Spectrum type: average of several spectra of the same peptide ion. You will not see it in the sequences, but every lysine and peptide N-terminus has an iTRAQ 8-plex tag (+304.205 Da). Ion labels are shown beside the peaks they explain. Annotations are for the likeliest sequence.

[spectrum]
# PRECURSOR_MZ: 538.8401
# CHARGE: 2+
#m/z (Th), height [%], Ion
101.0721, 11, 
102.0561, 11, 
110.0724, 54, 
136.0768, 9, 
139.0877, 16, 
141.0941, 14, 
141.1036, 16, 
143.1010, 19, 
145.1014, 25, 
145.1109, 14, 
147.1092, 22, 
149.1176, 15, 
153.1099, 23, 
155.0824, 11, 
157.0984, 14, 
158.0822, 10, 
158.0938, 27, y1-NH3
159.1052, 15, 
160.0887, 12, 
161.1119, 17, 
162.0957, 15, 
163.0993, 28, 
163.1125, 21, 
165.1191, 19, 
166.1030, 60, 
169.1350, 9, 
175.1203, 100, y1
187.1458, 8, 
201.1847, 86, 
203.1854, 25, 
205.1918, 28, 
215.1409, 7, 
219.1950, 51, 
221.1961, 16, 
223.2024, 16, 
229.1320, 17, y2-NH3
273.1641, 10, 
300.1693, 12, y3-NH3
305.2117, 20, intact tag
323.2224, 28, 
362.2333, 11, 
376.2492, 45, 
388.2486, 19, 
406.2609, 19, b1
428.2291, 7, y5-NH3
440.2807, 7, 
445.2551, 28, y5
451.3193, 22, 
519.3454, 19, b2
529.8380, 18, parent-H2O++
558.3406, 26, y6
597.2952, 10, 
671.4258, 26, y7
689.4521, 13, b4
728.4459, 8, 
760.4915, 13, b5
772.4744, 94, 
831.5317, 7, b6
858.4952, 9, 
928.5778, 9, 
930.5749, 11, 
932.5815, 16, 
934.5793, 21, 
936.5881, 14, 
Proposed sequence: TLLGAAAR
Probability correct: 99%
Next best: none
Modified residues: only the fixed ones
Calculated monoisotopic mass: 1075.6656 Da
Bonds covered: 7 of 7
Source protein: PTS system fructose-specific EIIB'BC component (fruA, P20966)
Position in protein: 21-28
Order not shown by the fragments: none

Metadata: The analysed material came from Escherichia coli. Spectra were acquired by HCD fragmentation.